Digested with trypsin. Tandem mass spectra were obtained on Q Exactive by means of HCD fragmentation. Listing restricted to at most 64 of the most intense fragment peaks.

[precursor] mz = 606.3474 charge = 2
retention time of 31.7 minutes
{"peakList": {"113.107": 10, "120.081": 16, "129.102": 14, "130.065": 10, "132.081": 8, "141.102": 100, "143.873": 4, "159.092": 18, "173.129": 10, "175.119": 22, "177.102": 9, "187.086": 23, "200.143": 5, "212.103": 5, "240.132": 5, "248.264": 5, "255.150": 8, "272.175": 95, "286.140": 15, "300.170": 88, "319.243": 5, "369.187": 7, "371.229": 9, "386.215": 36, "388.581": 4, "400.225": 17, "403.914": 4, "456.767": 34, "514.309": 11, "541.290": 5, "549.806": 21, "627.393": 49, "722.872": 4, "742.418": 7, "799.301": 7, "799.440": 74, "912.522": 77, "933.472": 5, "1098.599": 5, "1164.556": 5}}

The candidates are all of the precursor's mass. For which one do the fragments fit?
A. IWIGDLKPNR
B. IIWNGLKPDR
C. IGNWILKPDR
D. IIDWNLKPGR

Choice A, IWIGDLKPNR. b and y ions matched to peaks: 12 for A, 5 for B, 4 for C and 3 for D.

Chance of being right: 0.99
Matched peaks:
mz,ion
175.119,y1
386.215,y3
514.309,y4
627.393,y5
742.418,y6
799.440,y7
400.225,y7(2+)
912.522,y8
456.767,y8(2+)
1098.599,y9
549.806,y9(2+)
300.170,b2
369.187,y3-17
541.290,y9-17(2+)
272.175,a2
212.103,internal PN
286.140,internal IGD
159.092,Imm-W